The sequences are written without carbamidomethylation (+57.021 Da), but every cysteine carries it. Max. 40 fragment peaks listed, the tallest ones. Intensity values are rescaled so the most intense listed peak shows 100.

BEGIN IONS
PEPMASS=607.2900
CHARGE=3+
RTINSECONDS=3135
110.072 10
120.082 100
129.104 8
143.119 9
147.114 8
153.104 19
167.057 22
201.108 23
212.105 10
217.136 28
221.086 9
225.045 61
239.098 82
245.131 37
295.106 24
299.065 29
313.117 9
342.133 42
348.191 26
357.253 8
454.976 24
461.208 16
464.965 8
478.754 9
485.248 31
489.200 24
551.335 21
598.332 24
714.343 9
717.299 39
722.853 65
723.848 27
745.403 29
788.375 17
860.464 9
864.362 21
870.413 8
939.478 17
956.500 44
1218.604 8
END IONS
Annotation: immonium F at 120.082, y12++ at 722.853, y8 at 956.500, int. PED at 342.133, b6 at 717.299, b2 at 245.131, y4 at 485.248, y6 at 745.403, a2 at 217.136, y3 at 348.191, int. PEDF at 489.200, y5 at 598.332, b7 at 864.362, y13++ at 788.375, y8-NH3 at 939.478, immonium H at 110.072, int. PN at 212.105, y12-NH3++ at 714.343, y8++ at 478.754, y10 at 1218.604, y1 at 147.114, y1-H2O at 129.104
Rank 1: FPMPEDFPNFLHNSK
P(correct): 99%
Molecular formula: C85H118N20O23S; Precursor mass error: +4.5 ppm; Share of listed intensity explained: 60%; Bond coverage: 10 of 14; Protein: Flavin-containing monooxygenase 2 (FMO2, Q99518); Measured neutral mass: 1818.848 Da

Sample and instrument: This one is from Homo sapiens. Fragmentation mode: HCD.